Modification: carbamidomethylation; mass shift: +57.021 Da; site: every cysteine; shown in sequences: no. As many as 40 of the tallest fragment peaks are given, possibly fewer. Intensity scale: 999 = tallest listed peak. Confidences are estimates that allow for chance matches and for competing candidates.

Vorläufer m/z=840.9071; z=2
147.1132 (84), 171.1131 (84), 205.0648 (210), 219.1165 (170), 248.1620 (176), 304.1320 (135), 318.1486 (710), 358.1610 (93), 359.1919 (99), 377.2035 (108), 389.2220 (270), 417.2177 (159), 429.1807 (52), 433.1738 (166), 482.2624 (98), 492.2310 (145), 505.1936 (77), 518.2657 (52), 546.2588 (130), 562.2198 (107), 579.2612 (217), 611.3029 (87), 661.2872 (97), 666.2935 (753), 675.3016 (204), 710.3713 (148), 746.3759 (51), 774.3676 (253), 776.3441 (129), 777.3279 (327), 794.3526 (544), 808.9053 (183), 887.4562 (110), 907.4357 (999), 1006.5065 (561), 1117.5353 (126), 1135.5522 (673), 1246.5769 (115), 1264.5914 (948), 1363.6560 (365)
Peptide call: IGM(ox)VEEVLQSSDETK
Chance of being right: 0.99
Formula: C69H117N17O29S
Explained intensity: 96%
Backbone bonds with an ion: 13 of 14
From protein: Ethylmalonyl-CoA decarboxylase (ECHDC1, Q9NTX5)
Peak identities:
| m/z | ion |
|---|---|
| 907.4357 | y(8) |
| 1264.5914 | y(11) |
| 666.2935 | y(6) |
| 318.1486 | b(3) |
| 1135.5522 | y(10) |
| 1006.5065 | y(9) |
| 794.3526 | y(7) |
| 1363.6560 | y(12) |
| 777.3279 | y(7)-NH3 |
| 389.2220 | a(4) |
| 774.3676 | b(7) |
| 579.2612 | y(5) |
| 205.0648 | internal-GM(ox) |
| 675.3016 | b(6) |
| 808.9053 | prec-CH4SO(2+) |
| 248.1620 | y(2) |
| 433.1738 | internal-GM(ox)VE |
| 417.2177 | b(4) |
| 710.3713 | b(7)-CH4SO |
| 492.2310 | y(4) |
| 304.1320 | internal-GM(ox)V |
| 546.2588 | b(5) |
| 776.3441 | y(7)-H2O |
| 1117.5353 | y(10)-H2O |
| 1246.5769 | y(11)-H2O |
| 887.4562 | b(8) |
| 377.2035 | y(3) |
| 359.1919 | y(3)-H2O |
| 482.2624 | b(5)-CH4SO |
| 358.1610 | internal-VEE |
| 611.3029 | b(6)-CH4SO |
| 147.1132 | y(1) |
| 171.1131 | b(2) |
| 505.1936 | internal-M(ox)VEE |
| 518.2657 | a(5) |
| 746.3759 | a(7) |

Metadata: The origin of the sample is Homo sapiens. Fragmented using HCD.